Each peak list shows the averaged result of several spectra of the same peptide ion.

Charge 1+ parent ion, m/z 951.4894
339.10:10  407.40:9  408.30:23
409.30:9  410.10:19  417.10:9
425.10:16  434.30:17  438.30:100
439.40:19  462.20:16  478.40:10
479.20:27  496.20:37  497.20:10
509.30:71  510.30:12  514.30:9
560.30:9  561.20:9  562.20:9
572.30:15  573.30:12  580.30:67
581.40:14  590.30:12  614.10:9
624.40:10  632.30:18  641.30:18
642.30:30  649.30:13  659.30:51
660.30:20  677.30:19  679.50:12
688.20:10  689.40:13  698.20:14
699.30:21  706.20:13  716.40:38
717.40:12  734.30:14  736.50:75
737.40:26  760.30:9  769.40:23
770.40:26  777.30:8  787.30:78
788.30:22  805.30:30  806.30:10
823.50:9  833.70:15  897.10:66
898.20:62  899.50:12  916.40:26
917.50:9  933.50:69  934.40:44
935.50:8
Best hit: SQGVAAYGAK (confidence 99%)
Modifications: none
Elemental formula: C41H66N12O14
Intensity explained: 53%
From protein: NADH-quinone oxidoreductase subunit C/D (nuoC, P33599)
Position in protein: 404-413
Order taken from the database: S1-Q2, G3-V4
Assigned peaks: 438.30 (y4); 787.30 (b9-18); 736.50 (y8); 509.30 (y5); 933.50 (p-18); 580.30 (y6); 659.30 (b7-18); 716.40 (b8-18); 496.20 (b6-18); 805.30 (b9); 737.40 (y8+i); 788.30 (b9-18+i); 660.30 (b7-18+i); 677.30 (b7); 439.40 (y4+i); 581.40 (y6+i); 734.30 (b8); 649.30 (a7); 717.40 (b8-18+i); 510.30 (y5+i); 497.20 (b6-18+i); 806.30 (b9+i); 514.30 (b6)

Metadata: The sample was prepared from Escherichia coli. The experiment used CID for fragmentation. Fragment tolerance: 0.5 m/z.